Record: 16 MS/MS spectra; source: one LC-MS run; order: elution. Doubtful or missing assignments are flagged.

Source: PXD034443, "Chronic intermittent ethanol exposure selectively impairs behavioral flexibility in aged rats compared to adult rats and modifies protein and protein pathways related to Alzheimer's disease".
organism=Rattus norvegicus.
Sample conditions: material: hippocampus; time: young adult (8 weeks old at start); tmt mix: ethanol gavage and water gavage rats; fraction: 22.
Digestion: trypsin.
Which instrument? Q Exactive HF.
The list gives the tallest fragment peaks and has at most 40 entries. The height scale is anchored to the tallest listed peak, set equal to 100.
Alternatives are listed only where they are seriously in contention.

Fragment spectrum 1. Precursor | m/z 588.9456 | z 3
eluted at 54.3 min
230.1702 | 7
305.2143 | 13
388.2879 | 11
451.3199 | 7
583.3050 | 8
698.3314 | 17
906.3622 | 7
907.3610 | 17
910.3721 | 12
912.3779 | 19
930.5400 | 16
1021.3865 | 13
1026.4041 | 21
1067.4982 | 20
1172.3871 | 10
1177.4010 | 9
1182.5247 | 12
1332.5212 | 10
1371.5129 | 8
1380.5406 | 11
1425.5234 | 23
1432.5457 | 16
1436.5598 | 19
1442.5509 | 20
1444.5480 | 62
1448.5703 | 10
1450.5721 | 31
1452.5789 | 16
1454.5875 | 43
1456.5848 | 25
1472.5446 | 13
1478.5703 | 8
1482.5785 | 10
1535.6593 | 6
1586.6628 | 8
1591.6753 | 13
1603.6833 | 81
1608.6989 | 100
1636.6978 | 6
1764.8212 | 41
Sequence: not identified

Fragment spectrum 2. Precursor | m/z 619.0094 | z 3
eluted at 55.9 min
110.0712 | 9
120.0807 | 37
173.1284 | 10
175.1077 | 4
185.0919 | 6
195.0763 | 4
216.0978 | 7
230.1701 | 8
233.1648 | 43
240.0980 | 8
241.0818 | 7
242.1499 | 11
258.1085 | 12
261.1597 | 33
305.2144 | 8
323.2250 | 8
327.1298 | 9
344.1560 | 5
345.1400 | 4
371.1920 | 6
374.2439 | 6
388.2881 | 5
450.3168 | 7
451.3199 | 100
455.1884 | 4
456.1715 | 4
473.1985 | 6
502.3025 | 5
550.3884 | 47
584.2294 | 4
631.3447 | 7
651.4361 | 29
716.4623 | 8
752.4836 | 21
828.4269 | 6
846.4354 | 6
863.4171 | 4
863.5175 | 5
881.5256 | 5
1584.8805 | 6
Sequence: FLLQESQQETTVK[TMTpro] (prob. 99%)
Assigned peaks:
y1: 451.3199
y2: 550.3884
y3: 651.4361
y4: 752.4836
y5: 881.5256
b2: 261.1597
b3: 374.2439
b4: 502.3025
b5: 631.3447
b7: 846.4354
y5-H2O: 863.5175
b7-H2O: 828.4269
a2: 233.1648
internal-SQ: 216.0978
internal-QE-H2O: 240.0980
internal-LQ: 242.1499
internal-QE: 258.1085
internal-QES-H2O: 327.1298
internal-SQQ: 344.1560
internal-QES: 345.1400
internal-LQE: 371.1920
internal-QESQ: 473.1985
imm(F): 120.0807
whole tag: 305.2144

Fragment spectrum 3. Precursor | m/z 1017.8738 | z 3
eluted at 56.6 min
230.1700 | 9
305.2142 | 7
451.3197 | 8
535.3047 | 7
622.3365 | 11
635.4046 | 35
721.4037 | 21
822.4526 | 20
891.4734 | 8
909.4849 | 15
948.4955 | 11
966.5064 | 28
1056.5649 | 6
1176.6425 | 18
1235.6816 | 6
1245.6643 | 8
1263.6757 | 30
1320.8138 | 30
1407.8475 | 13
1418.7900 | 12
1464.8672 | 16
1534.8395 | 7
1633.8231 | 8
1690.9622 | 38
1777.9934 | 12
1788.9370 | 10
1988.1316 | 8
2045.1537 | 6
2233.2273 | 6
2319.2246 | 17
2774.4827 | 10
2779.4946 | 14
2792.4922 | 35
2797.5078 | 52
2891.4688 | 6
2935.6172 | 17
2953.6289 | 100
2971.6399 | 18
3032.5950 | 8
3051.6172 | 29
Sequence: [TMTpro]-TESVTSGPLSPEGSPSK[TMTpro]S[Phospho]PSK[TMTpro] (prob. 90%); [TMTpro]-TESVTSGPLSPEGSPS[Phospho]K[TMTpro]SPSK[TMTpro] (prob. 10%)
The fragments leave the site open.
Assigned peaks for the first candidate:
y1: 451.3197
y3: 635.4046
y7: 1418.7900
y11: 1788.9370
b2: 535.3047
b3: 622.3365
b4: 721.4037
b5: 822.4526
b6: 909.4849
b7: 966.5064
b9: 1176.6425
b10: 1263.6757
b14: 1633.8231
y7-H3PO4: 1320.8138
y8-H3PO4: 1407.8475
y9-H3PO4: 1464.8672
y11-H3PO4: 1690.9622
y12-H3PO4: 1777.9934
y14-H3PO4: 1988.1316
y15-H3PO4: 2045.1537
b6-H2O: 891.4734
b7-H2O: 948.4955
b10-H2O: 1245.6643
b18-H3PO4: 2319.2246
a10: 1235.6816
prec: 3051.6172
whole tag: 305.2142

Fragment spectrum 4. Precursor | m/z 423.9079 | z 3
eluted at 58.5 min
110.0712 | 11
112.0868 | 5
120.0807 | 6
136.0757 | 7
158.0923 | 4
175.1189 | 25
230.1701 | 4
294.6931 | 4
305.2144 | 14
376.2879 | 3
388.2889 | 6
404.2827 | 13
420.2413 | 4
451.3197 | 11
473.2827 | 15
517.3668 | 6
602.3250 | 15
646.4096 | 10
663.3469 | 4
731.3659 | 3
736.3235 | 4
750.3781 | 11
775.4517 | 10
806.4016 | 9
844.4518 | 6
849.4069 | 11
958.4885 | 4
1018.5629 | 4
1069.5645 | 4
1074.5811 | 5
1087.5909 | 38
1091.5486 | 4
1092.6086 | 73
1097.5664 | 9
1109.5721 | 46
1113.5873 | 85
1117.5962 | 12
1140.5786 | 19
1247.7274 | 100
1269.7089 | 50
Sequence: [TMTpro]-VLEELGQR with a sodium ion in place of a proton (+21.982 Da); the site is not settled (prob. 40%); another sequence or form (prob. 60%)
Assigned peaks:
y1: 175.1189
y4: 473.2827
b1: 404.2827
b2: 517.3668
b3: 646.4096
y1-NH3: 158.0923
y6-NH3: 736.3235
y7-NH3: 849.4069
a1: 376.2879
prec: 1269.7089
imm(R-NH3): 112.0868
whole tag: 305.2144

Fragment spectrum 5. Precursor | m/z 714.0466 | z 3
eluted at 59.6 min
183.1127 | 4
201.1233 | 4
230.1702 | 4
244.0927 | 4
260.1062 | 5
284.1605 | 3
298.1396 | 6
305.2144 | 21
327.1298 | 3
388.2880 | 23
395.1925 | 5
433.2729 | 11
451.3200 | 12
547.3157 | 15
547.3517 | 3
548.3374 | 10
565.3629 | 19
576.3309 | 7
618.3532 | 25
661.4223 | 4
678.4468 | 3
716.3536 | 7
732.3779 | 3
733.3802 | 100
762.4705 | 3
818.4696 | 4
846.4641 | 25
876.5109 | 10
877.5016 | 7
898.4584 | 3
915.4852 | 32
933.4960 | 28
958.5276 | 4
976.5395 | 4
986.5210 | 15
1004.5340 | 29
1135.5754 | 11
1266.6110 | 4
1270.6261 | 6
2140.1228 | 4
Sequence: none found

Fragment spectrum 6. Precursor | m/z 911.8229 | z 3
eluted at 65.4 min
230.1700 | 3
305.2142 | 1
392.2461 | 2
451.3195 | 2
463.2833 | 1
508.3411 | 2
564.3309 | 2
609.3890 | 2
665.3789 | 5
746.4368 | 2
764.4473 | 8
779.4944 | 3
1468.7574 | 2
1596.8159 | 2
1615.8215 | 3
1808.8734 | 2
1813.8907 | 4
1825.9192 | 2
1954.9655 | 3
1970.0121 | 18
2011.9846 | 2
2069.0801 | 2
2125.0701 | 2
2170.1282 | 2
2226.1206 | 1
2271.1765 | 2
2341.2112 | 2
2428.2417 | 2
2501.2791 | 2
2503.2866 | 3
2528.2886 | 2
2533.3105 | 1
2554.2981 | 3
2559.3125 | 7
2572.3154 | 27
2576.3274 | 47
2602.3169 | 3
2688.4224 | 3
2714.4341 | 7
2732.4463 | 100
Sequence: [TMTpro]-SATTVPSGLGAAEQTQEGLTGK[TMTpro] with a sodium ion in place of a proton (+21.982 Da); the site is not settled (prob. 90%)
Assigned peaks:
y1: 451.3195
y2: 508.3411
y3: 609.3890
y5: 779.4944
y13: 1615.8215
y17: 1970.0121
y18: 2069.0801
y19: 2170.1282
y20: 2271.1765
b1: 392.2461
b2: 463.2833
b3: 564.3309
b4: 665.3789
b5: 764.4473
b13: 1468.7574
b14: 1596.8159
b16: 1825.9192
b17: 1954.9655
b18: 2011.9846
b19: 2125.0701
b20: 2226.1206
b5-H2O: 746.4368
whole tag: 305.2142

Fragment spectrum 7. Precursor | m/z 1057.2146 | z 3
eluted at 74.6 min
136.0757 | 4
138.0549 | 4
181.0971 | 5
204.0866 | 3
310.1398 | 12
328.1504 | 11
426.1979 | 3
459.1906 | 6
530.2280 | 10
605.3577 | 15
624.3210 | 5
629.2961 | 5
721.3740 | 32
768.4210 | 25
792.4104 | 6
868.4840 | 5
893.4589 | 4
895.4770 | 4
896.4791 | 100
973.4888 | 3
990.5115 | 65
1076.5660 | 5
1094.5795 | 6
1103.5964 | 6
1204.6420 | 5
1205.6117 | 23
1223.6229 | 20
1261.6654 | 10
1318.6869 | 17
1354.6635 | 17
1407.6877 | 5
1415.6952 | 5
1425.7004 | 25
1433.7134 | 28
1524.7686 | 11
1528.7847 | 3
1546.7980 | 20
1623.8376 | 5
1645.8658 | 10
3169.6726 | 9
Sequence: [TMTpro]-SNVYQPTEMAVVLN[Deamidated]GGTIPTAPPSHAGR (prob. 99%)
Assigned peaks:
y6: 624.3210
y7: 721.3740
y8: 792.4104
y9: 893.4589
y10: 990.5115
y11: 1103.5964
y12: 1204.6420
y13: 1261.6654
y14: 1318.6869
y15: 1433.7134
y16: 1546.7980
y17: 1645.8658
b3: 605.3577
b4: 768.4210
b5: 896.4791
b7: 1094.5795
b8: 1223.6229
b9: 1354.6635
b10: 1425.7004
b11: 1524.7686
b12: 1623.8376
y10-NH3: 973.4888
y15-H2O: 1415.6952
y16-H2O: 1528.7847
b7-H2O: 1076.5660
b8-H2O: 1205.6117
b10-H2O: 1407.6877
a5: 868.4840
internal-PTE-H2O: 310.1398
internal-PTE: 328.1504
internal-PTEM: 459.1906
internal-PTEMA: 530.2280
internal-PTEMAV: 629.2961
imm(Y): 136.0757

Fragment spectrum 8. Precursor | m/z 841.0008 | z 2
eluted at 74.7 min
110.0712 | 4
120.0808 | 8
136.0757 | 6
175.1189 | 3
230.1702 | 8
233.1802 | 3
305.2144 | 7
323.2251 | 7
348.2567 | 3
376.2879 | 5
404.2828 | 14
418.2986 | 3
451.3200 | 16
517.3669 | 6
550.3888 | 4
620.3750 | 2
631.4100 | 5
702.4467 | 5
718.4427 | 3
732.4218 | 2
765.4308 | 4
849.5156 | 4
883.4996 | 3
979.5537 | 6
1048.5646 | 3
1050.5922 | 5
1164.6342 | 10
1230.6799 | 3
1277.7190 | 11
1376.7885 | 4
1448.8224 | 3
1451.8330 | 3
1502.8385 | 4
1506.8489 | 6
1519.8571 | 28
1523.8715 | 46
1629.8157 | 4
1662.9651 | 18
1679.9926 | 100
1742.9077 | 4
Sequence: [TMTpro]-VINAFND[Dehydrated]GLK[TMTpro] (prob. 85%); another sequence or form (prob. 15%)
Assigned peaks:
y1: 451.3200
y4: 718.4427
y6: 979.5537
y7: 1050.5922
y8: 1164.6342
y9: 1277.7190
b1: 404.2828
b2: 517.3669
b3: 631.4100
b4: 702.4467
b5: 849.5156
b9: 1230.6799
a1: 376.2879
imm(F): 120.0808
whole tag: 305.2144

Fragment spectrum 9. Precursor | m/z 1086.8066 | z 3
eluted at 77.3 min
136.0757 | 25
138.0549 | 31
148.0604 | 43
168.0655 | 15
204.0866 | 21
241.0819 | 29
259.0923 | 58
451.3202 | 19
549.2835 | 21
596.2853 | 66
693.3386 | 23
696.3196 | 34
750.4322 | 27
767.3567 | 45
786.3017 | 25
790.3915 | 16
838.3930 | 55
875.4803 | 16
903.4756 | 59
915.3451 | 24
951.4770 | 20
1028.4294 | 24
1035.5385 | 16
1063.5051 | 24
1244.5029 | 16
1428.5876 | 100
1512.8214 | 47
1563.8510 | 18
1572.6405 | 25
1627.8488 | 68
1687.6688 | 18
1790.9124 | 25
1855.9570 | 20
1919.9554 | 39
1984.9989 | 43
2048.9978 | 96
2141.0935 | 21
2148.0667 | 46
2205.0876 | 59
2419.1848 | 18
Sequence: [TMTpro]-MC[Carbamidomethyl]PPLC[Carbamidomethyl]SYSGLN[Deamidated]GSPSSELEC[Carbamidomethyl]C[Carbamidomethyl]GAYR at M+1 (prob. 90%)
Assigned peaks:
y6: 786.3017
y7: 915.3451
y8: 1028.4294
y10: 1244.5029
y12: 1428.5876
y14: 1572.6405
y15: 1687.6688
b2: 596.2853
b3: 693.3386
b4: 790.3915
b5: 903.4756
b6: 1063.5051
a5: 875.4803
imm(Y): 136.0757

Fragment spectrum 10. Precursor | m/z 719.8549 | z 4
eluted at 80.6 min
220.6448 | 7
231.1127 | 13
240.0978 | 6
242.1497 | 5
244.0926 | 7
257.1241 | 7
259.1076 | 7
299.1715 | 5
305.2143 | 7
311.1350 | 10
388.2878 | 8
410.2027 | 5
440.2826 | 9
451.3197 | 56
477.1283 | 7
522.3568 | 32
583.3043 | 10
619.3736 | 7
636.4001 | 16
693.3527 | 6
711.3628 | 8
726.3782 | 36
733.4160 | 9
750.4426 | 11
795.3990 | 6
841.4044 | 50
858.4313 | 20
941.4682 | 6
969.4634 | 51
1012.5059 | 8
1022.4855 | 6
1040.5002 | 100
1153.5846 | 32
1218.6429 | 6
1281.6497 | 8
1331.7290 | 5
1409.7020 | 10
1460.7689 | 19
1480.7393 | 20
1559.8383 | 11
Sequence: [TMTpro]-Q[Ammonia-loss]FYDQALQQAVMDDDANNAK[TMTpro] (prob. 65%); [TMTpro]-QFYDQ[Ammonia-loss]ALQQAVMDDDANNAK[TMTpro] (prob. 5%); another sequence or form (prob. 30%)
The fragments leave the site open.
Assigned peaks for the first candidate:
y1: 451.3197
y2: 522.3568
y3: 636.4001
y4: 750.4426
b3: 726.3782
b4: 841.4044
b5: 969.4634
b6: 1040.5002
b7: 1153.5846
b8: 1281.6497
b9: 1409.7020
b10: 1480.7393
y3-NH3: 619.3736
y4-NH3: 733.4160
b6-H2O: 1022.4855
a5: 941.4682
a6: 1012.5059
internal-LQ: 242.1497
internal-DQ: 244.0926
internal-QQ: 257.1241
internal-QAV: 299.1715
internal-MDDD: 477.1283
whole tag: 305.2143

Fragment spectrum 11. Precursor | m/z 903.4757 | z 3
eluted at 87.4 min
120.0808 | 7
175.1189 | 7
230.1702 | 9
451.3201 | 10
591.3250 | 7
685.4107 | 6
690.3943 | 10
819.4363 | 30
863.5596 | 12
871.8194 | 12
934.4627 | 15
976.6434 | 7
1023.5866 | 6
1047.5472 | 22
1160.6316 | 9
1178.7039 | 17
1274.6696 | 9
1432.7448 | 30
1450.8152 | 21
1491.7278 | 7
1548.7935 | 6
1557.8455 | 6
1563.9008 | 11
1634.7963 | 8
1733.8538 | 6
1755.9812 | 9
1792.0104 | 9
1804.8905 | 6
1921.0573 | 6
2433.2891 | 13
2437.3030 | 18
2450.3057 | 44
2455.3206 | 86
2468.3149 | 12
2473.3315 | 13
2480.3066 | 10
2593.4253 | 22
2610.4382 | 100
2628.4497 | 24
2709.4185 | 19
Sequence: [TMTpro]-K[TMTpro]GS[Phospho]ISDGTNILDEVTFPAR (prob. 95%)
Assigned peaks:
y1: 175.1189
y5: 591.3250
y6: 690.3943
y7: 819.4363
y8: 934.4627
y9: 1047.5472
y10: 1160.6316
y11: 1274.6696
y13: 1432.7448
y15: 1634.7963
b9: 1548.7935
b3-H3PO4: 863.5596
b4-H3PO4: 976.6434
b6-H3PO4: 1178.7039
b9-H3PO4: 1450.8152
b10-H3PO4: 1563.9008
b12-H3PO4: 1792.0104
b13-H3PO4: 1921.0573
imm(F): 120.0808

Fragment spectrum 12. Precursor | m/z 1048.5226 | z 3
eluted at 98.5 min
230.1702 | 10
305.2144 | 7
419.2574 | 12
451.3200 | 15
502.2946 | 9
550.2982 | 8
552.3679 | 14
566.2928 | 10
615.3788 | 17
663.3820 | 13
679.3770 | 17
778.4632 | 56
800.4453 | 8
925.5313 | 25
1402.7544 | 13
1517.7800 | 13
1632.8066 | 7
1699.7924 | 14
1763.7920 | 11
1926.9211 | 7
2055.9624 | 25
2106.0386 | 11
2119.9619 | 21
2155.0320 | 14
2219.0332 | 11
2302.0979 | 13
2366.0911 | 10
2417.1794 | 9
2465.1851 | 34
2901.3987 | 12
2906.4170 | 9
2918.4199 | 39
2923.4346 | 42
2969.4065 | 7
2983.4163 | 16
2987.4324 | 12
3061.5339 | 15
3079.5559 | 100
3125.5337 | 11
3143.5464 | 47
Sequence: [TMTpro]-NM[Oxidation]IPFDQMTIDDLNEVFPETK[TMTpro] and a sodium ion in place of a proton (+21.982 Da), position not fixed by the fragments (prob. 45%); [TMTpro]-NMIPFDQM[Oxidation]TIDDLNEVFPETK[TMTpro], carrying a sodium ion in place of a proton (+21.982 Da) at an undetermined site (prob. 40%); another sequence or form (prob. 15%)
The fragments leave the site open.
Assigned peaks for the first candidate:
y1: 451.3200
y2: 552.3679
y4: 778.4632
y5: 925.5313
y10: 1517.7800
y11: 1632.8066
y15: 2106.0386
y18: 2465.1851
b1: 419.2574
b2: 566.2928
b3: 679.3770
b12: 1763.7920
b15: 2119.9619
b16: 2219.0332
b17: 2366.0911
b2-CH4SO: 502.2946
b3-CH4SO: 615.3788
b12-CH4SO: 1699.7924
b14-CH4SO: 1926.9211
b15-CH4SO: 2055.9624
b16-CH4SO: 2155.0320
b17-CH4SO: 2302.0979
prec: 3143.5464
whole tag: 305.2144

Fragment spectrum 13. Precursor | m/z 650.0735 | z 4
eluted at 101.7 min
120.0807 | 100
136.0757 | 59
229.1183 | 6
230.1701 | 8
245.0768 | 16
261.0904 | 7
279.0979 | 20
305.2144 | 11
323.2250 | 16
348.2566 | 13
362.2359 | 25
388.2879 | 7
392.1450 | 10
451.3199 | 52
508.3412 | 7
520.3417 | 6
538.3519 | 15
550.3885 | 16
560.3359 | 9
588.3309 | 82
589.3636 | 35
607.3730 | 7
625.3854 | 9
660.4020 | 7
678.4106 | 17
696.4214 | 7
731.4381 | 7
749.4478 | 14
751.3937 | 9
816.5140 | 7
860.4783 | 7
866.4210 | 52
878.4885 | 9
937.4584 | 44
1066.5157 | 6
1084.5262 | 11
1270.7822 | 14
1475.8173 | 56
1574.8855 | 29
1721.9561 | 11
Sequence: no peptide assigned

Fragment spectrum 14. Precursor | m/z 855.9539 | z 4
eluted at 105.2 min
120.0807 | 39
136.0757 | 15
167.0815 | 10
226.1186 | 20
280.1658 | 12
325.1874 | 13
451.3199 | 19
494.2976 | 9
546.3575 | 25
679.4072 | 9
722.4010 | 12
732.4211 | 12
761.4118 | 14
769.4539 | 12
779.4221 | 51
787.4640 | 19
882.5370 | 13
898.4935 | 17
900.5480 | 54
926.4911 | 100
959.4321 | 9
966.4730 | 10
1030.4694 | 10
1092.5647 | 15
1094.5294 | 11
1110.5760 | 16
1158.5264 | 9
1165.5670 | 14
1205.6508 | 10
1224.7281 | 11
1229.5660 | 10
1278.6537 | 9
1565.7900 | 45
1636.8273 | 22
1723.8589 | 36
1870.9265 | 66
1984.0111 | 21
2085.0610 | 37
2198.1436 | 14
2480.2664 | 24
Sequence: [TMTpro]-SQTTGFPSLITIFSAPNYLDVYNNK[TMTpro] and a sodium ion in place of a proton (+21.982 Da), position not fixed by the fragments (prob. 90%)
Assigned peaks:
y1: 451.3199
y3: 679.4072
y10: 1565.7900
y11: 1636.8273
y12: 1723.8589
y13: 1870.9265
y14: 1984.0111
y15: 2085.0610
y16: 2198.1436
b4: 722.4010
b5: 779.4221
b6: 926.4911
b8: 1110.5760
b20: 2480.2664
b5-H2O: 761.4118
b8-H2O: 1092.5647
b9-H2O: 1205.6508
a6: 898.4935
imm(F): 120.0807
imm(Y): 136.0757

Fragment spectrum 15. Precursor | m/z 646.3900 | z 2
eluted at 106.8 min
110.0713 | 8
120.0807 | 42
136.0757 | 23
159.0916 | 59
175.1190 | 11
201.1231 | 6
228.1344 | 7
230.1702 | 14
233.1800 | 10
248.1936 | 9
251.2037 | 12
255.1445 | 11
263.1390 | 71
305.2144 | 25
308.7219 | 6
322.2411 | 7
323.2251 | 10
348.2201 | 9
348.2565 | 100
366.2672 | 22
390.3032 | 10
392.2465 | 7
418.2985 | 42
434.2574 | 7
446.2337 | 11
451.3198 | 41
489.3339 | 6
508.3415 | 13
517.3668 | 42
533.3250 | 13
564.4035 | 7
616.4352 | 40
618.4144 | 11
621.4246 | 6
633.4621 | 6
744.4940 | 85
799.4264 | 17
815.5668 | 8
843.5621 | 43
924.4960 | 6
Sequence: [TMTpro]-IVVQVWPF (prob. 99%)
Assigned peaks:
y2: 263.1390
b1: 418.2985
b2: 517.3668
b3: 616.4352
b4: 744.4940
b5: 843.5621
a1: 390.3032
a5: 815.5668
internal-VQ: 228.1344
imm(F): 120.0807
imm(W): 159.0916
whole tag: 305.2144

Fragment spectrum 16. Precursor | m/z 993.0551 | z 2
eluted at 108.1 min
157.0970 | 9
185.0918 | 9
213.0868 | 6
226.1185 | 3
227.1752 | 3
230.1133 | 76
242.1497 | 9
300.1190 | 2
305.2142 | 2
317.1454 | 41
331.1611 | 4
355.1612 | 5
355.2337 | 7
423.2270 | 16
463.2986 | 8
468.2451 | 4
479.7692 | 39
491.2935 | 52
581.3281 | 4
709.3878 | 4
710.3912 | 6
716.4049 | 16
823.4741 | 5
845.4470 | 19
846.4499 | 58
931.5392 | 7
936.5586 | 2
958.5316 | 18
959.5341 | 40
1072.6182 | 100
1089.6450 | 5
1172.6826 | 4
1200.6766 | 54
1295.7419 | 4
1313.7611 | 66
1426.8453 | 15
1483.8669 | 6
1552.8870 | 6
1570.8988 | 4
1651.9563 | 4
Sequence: [TMTpro]-WPQELLQLLGSVSPN (prob. 90%)
Assigned peaks:
y2: 230.1133
y3: 317.1454
b1: 491.2935
b3: 716.4049
b4: 845.4470
b5: 958.5316
y2-NH3: 213.0868
y3-NH3: 300.1190
b8-NH3: 1295.7419
a1: 463.2986
internal-GSVS: 331.1611
internal-PQE: 355.1612
internal-LLQ: 355.2337
internal-PQEL: 468.2451
internal-PQELL: 581.3281
internal-PQELLQ: 709.3878
whole tag: 305.2142